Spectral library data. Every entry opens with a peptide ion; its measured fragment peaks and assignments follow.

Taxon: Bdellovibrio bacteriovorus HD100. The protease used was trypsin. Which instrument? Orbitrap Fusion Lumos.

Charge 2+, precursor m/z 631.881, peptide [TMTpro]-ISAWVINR
175.119  0.100 y1
226.821  0.339
230.170  0.029
233.184  0.017
272.135  0.053 y2-NH3
289.160  0.016 y2
305.214  0.051 cleaved tag
320.716  0.037
323.225  0.030
345.154  0.029 internal-SAW
385.219  0.043 y3-NH3
388.290  0.017
390.304  0.043 a1
402.245  0.025 y3
418.299  0.075 b1
444.224  0.024 internal-SAWV
451.320  0.056
484.324  0.025
501.311  0.021 y4
505.291  0.014
505.334  0.032 b2
508.337  0.016
547.845  0.015
548.373  0.023 a3
568.317  0.039
576.367  0.094 b3
580.332  0.037
599.886  0.035
622.875  0.017 precursor-H2O++
626.360  0.030
626.688  0.036
672.385  0.018
687.391  0.019 y5
701.371  0.014
732.459  0.015
734.453  0.028 a4
745.466  0.028
758.430  0.028 y6
762.447  0.153 b4
787.491  0.016
792.933  0.021
838.447  0.021
840.465  0.034
845.459  0.110 y7
858.959  0.023
861.518  0.113 b5
862.472  0.022
867.027  0.031
867.473  0.025
869.474  0.022
958.551  0.016
974.594  0.020 b6
1030.576  0.060
1033.584  0.018
1083.607  0.025
1084.592  0.115
1090.612  0.045
1091.599  0.018
1100.616  0.019
1101.615  1.000
1107.634  0.436
1129.609  0.102
1136.632  0.024
1255.661  0.025
Certainty: firm, 99%

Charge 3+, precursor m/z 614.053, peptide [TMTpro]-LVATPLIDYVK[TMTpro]
136.075  0.194 immonium Y
183.148  0.143 internal-PL-CO
211.143  0.148 internal-PL
226.821  0.173
229.118  0.037 internal-ID
230.170  0.015
233.179  0.035
235.144  0.038
251.101  0.060 internal-DY-CO
279.097  0.024 internal-DY
296.233  0.014
305.214  0.064 cleaved tag
324.226  0.046 internal-PLI
336.223  0.232
345.228  0.054
370.752  0.089
384.749  0.196
390.302  0.049 a1
393.755  0.058
418.297  0.254 b1
439.253  0.310 internal-PLID
441.292  0.029
450.316  0.016
451.319  1.000 y1
489.371  0.018 a2
517.365  0.293 b2
540.300  0.021
549.387  0.019
550.387  0.573 y2
555.346  0.028
555.848  0.029
588.402  0.458 b3
645.421  0.125
661.455  0.062 a4
671.439  0.449 b4-H2O
688.451  0.021
689.450  0.966 b4
713.450  0.232 y3
768.495  0.018 b5-H2O
803.490  0.016
810.467  0.019 y4-H2O
828.476  0.280 y4
829.577  0.011
871.594  0.046 a6
899.586  0.295 b6
941.558  0.065 y5
1012.676  0.012 b7
1054.650  0.015 y6
1055.636  0.013
1127.697  0.091 b8
Certainty: firm, 99%

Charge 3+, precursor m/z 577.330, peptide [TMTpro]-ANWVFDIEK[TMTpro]
120.081  0.074 immonium F
159.091  0.102 immonium W
167.055  0.100
220.461  0.040
221.084  0.155
226.810  0.098
226.826  0.484
239.094  0.186
246.202  0.040
281.051  0.052
285.009  0.240
299.061  0.330
305.215  0.077 cleaved tag
330.178  0.036
344.975  0.055
355.069  1.000
376.252  0.060 b1
400.983  0.088
415.036  0.075
418.995  0.142
450.318  0.043
451.320  0.242 y1
475.320  0.045
477.008  0.041
490.294  0.242 b2
527.812  0.049 y6++
546.361  0.055
580.362  0.326 y2
617.394  0.055
618.393  0.083
646.387  0.084
648.377  0.167 a3
676.374  0.324 b3
693.448  0.049 y3
717.461  0.049
745.333  0.057
775.441  0.082 b4
808.472  0.061 y4
1037.540  0.090 b6
1137.024  0.037
1155.982  0.049
Certainty: firm, 99%

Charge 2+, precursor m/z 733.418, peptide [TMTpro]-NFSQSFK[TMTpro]
219.113  0.029
226.821  0.334
230.169  0.257
232.176  0.051
233.179  0.087
305.213  0.167 cleaved tag
322.240  0.028
323.224  0.053
388.287  0.078
391.261  0.075 a1
419.257  0.440 b1
451.319  0.399 y1
502.328  0.023
538.331  0.148 a2
548.316  0.032 b2-H2O
566.324  0.257 b2
598.387  0.254 y2
619.335  0.032
625.362  0.059 a3
635.347  0.029 b3-H2O
653.357  0.266 b3
662.361  0.034
670.384  0.052
685.420  0.414 y3
724.412  0.092 precursor-H2O++
724.905  0.156 precursor-NH3++
753.419  0.123 a4
763.406  0.074 b4-H2O
781.414  0.364 b4
796.450  0.072 y4-NH3
813.475  0.154 y4
840.449  0.068 a5
848.927  0.049
850.433  0.094 b5-H2O
868.447  0.287 b5
869.434  0.027
889.459  0.025
890.482  0.025
892.458  0.023
900.509  0.253 y5
938.981  0.025
987.518  0.095 a6
997.501  0.088 b6-H2O
1015.513  0.189 b6
1019.021  0.090
1022.025  0.034
1022.536  0.062
1033.526  0.070
1047.577  0.215 y6
1105.565  0.028
1143.562  0.025
1155.588  0.037
1161.613  0.095
1233.658  0.062
1236.662  0.141
1275.662  0.050
1286.683  0.065
1287.669  0.126
1290.684  0.057
1292.692  0.086
1293.686  0.156
1303.691  0.049
1304.693  0.929
1310.710  1.000
Certainty: firm, 99%